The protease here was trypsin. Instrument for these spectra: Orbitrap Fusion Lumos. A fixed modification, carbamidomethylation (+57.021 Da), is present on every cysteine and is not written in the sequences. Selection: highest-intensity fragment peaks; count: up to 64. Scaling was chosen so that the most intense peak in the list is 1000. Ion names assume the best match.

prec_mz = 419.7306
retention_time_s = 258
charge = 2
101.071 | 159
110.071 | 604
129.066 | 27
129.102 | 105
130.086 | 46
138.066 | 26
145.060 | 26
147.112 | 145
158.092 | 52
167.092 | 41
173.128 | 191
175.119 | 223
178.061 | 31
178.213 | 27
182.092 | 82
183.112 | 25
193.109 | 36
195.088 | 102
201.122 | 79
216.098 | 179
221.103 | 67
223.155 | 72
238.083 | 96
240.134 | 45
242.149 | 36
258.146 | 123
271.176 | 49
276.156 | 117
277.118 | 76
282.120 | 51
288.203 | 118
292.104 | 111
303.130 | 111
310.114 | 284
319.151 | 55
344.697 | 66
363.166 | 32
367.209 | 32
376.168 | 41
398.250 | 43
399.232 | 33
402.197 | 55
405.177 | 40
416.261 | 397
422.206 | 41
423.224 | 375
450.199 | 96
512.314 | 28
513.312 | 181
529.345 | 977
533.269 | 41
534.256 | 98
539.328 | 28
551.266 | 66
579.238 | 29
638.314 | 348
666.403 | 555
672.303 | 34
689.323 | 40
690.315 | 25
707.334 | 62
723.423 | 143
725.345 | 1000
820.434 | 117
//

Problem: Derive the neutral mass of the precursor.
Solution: By the relation M = (m/z − 1.00728) × 2, M is 837.447 Da.

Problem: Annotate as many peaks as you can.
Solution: 175.119: y1 +R, 288.203: y2 +L, 416.261: y3 +Q, 529.345: y4 +L, 666.403: y5 +H, 723.423: y6 +G, 310.114: b3 +DGH, 158.092: y1-NH3, 271.176: y2-NH3, 398.250: y3-H2O, 399.232: y3-NH3, 512.314: y4-NH3, 292.104: b3-H2O, 145.060: a2, 282.120: a3, 167.092: internal-GH-CO, 195.088: internal-GH, 242.149: internal-LQ, 101.071: imm Q, 110.071: imm H

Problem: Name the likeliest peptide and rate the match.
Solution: DGHLQLR - 0.99

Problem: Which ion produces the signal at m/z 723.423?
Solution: The identity of the m/z 723.423 peak is y6: the last 6 residues (GHLQLR), charge 1+.

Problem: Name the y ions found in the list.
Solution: y1, y2, y3, y4, y5 and y6.

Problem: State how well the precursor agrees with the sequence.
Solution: We calculate m/z 419.7301, so the error is +1.1 ppm.

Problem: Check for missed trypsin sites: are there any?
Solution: Zero.